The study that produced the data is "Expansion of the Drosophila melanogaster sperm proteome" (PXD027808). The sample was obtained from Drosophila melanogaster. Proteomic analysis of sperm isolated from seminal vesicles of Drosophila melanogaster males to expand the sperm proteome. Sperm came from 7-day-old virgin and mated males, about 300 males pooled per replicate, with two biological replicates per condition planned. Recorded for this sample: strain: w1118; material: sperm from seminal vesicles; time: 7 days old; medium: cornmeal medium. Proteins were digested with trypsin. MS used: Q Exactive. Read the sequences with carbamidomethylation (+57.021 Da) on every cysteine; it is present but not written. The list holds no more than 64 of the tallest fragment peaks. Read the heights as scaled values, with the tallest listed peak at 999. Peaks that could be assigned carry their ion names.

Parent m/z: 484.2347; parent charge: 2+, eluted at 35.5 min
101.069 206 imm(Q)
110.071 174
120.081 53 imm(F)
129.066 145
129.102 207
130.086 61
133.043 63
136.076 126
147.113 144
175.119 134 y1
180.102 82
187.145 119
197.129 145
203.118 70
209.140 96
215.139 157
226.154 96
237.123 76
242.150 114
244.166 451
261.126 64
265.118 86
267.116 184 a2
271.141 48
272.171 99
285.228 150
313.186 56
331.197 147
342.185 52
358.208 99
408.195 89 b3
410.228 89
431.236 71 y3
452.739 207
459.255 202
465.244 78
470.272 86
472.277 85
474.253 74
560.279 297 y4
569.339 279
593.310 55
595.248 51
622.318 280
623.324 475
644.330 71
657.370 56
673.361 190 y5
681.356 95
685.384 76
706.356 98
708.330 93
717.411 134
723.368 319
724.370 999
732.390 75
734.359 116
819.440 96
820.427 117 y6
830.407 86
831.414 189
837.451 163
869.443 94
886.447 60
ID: M[+15.9949]FIEQQR
Match confidence: 90%
Could also be: none found
Molecular formula: C41H66N12O13S
Theoretical neutral mass: 966.4593 Da
Error: -4.6 ppm
Intensity explained: 14%
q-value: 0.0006
Measured neutral mass: 966.455 Da
Likely co-fragmented peptide: GALTYTNPK (2+), giving 129.066 [b2]; 147.113 [y1]; 242.150 [b3]; 244.166 [y2]; 358.208 [y3]; 459.255 [y4]; 622.318 [y5]; 723.368 [y6]